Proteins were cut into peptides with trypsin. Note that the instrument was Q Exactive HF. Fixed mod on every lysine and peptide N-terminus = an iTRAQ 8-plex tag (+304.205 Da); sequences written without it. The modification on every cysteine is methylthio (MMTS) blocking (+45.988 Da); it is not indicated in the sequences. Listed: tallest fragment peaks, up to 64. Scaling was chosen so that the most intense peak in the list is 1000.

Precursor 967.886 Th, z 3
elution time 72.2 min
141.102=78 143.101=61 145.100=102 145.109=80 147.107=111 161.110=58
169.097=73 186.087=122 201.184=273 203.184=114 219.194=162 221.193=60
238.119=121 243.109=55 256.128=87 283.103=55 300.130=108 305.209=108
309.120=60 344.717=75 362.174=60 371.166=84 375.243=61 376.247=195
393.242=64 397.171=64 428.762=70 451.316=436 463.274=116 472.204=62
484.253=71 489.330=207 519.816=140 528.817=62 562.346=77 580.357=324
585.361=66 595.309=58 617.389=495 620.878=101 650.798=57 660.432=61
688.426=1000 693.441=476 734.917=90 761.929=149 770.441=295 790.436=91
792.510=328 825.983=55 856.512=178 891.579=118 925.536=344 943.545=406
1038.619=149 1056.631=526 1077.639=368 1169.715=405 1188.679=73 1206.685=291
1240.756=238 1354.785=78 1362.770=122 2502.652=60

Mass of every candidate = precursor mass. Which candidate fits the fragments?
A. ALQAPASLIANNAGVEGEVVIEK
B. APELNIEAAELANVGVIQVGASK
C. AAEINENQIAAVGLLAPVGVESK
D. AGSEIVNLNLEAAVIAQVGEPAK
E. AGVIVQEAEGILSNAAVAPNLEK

A, i.e. ALQAPASLIANNAGVEGEVVIEK.

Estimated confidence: very strong
What each peak is: int AP-CO = 141.102, int AP = 169.097, int AN = 186.087, int PAS-H2O = 238.119, int NAG = 243.109, int PAS = 256.128, int ANN = 300.130, intact tag = 305.209, int ANNA = 371.166, b1 = 376.247, y1 = 451.316, b2 = 489.330, y2-H2O = 562.346, y2 = 580.357, b3 = 617.389, a4 = 660.432, b4 = 688.426, y3 = 693.441, y4 = 792.510, b6 = 856.512, y5 = 891.579, b7-H2O = 925.536, b7 = 943.545, b8-H2O = 1038.619, b8 = 1056.631, y7 = 1077.639, b9 = 1169.715, y8-H2O = 1188.679, y8 = 1206.685, b10 = 1240.756, b11 = 1354.785, y10 = 1362.770